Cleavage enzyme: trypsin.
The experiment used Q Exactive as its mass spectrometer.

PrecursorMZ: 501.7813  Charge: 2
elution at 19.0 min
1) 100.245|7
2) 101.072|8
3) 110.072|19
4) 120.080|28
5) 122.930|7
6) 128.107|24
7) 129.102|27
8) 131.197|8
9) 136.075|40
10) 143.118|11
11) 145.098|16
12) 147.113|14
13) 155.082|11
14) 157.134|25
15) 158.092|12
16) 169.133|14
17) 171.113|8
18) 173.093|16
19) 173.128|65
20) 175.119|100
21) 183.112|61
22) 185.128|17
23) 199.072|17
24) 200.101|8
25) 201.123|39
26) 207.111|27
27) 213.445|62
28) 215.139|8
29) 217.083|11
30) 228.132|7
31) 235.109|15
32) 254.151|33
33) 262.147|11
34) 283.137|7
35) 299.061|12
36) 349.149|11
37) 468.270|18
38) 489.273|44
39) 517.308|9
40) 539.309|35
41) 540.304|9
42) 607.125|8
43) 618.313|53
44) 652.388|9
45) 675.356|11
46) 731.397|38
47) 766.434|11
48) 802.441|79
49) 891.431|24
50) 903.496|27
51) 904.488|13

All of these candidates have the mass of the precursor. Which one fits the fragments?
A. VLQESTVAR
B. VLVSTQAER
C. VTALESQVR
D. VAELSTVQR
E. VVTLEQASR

The answer is C, VTALESQVR.

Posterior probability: 99%
Annotated peaks:
- 175.119: y(1)
- 802.441: y(7)
- 173.128: a(2)
- 183.112: b(2)-18
- 618.313: y(5)
- 489.273: y(4)
- 201.123: b(2)
- 731.397: y(6)
- 254.151: b(3)-18
- 903.496: y(8)
- 157.134: internal AL-28
- 185.128: internal AL
- 199.072: internal ES-18
- 173.093: internal TA
- 145.098: internal TA-28
- 158.092: y(1)-17
- 155.082: internal TA-18
- 217.083: internal ES
- 101.072: imm. Q
- 228.132: internal QV
Probable second peptide in the scan: AYNIAGVHR (2+, m/z 500.77): b(2) 235.109, b(3) 349.149, y(4) 468.270, y(6) 652.388, y(7) 766.434